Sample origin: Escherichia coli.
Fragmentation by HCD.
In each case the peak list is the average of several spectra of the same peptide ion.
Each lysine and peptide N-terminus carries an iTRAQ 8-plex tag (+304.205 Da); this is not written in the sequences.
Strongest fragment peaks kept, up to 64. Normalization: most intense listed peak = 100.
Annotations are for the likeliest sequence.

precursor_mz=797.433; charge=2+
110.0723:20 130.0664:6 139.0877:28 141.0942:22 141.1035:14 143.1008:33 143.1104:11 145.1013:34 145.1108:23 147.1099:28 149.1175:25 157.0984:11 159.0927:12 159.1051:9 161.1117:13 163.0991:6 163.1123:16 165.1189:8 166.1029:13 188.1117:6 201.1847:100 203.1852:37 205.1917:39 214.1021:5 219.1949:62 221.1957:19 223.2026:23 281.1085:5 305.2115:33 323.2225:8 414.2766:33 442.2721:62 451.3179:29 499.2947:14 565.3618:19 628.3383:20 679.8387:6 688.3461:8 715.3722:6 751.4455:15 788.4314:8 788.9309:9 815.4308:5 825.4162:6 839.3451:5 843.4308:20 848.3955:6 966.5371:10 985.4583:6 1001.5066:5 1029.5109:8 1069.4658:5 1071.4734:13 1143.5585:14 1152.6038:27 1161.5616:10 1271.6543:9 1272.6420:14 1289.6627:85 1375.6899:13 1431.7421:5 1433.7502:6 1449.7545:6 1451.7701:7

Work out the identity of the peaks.
* 442.2721 = b1
* 414.2766 = a1
* 305.2115 = tag ion
* 451.3179 = y1
* 1152.6038 = y7
* 843.4308 = b5
* 110.0723 = immonium H
* 628.3383 = b3
* 565.3618 = y2
* 751.4455 = y3
* 499.2947 = b2
* 1143.5585 = b7
* 159.0927 = immonium W
* 966.5371 = y5
* 788.9309 = parent-NH3^2
* 788.4314 = parent-H2O^2
* 1029.5109 = b6
* 715.3722 = b4
* 825.4162 = b5-H2O
* 1001.5066 = a6
* 815.4308 = a5

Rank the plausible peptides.
#1 HGESQWNK [99%]

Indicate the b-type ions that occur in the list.
b1, b2, b3, b4, b5, b6 and b7.

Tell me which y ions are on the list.
y1, y2, y3, y5 and y7.

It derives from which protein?
2,3-bisphosphoglycerate-dependent phosphoglycerate mutase (gpmA, P62707), residues 11 to 18.